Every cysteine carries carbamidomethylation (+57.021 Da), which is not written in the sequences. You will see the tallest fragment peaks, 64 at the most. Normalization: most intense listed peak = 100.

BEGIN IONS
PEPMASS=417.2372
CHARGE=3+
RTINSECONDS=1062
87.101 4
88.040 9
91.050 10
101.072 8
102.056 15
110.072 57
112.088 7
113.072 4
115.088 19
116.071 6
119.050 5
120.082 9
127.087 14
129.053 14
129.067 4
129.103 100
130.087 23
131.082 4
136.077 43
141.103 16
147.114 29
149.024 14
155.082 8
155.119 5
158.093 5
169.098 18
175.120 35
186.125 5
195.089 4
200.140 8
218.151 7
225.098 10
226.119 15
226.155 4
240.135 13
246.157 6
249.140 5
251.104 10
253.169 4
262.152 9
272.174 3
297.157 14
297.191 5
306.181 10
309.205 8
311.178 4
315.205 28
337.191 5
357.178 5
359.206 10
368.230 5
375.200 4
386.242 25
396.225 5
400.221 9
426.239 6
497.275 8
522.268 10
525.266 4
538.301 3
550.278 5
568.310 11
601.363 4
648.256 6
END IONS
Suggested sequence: AKAEPAAPQAPAK, 99%
Chemical formula: C55H92N16O17 | Theoretical neutral mass: 1248.6826 Da | Share of listed intensity explained: 45% | Bonds covered: 9 of 12 | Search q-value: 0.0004 | Source protein: Myosin light chain 6B (Myl6b, Q8CI43) | Protein positions: 33-45 | Taxon: Mus musculus | Precursor neutral mass: 1248.690 Da | Order not fixed by the main ion series: A1-K2, A3-E4, P8-Q9
Interpreted peaks:
101.072 imm Q
102.056 imm E
127.087 b3-18(2+)
129.103 y1-18
130.087 y1-17
147.114 y1
200.140 b2
218.151 y2
240.135 b5-18(2+)
249.140 b5(2+)
253.169 b3-18
297.157 internal APQ
297.191 y3-18
306.181 y6(2+)
315.205 y3
337.191 internal PAAP
368.230 y4-18
386.242 y4
400.221 b4
426.239 internal KAEP
497.275 b5
568.310 b6

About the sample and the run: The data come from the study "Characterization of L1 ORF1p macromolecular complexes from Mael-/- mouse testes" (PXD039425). The sample originates from Mus musculus. The study characterises proteins bound to LINE-1 ORF1p in testes of piRNA-deficient Maelstrom null mice, where ORF1p forms cytoplasmic aggregates in spermatocytes. Anti-ORF1p co-immunoprecipitations were compared with beads-only and IgG isotype controls in two independent experiments. The design also includes higher-stringency washes (300 mM KCl) and RNase treatment of extracts before immunoprecipitation. Recorded for this sample: strain: C57BL/6; material: testis extract; genotype: Mael knockout; time: 3 months of age; treatment: anti-ORF1p immunoprecipitation; rnase treatment: none. The proteins underwent trypsin digestion. These are HCD spectra acquired on Q Exactive.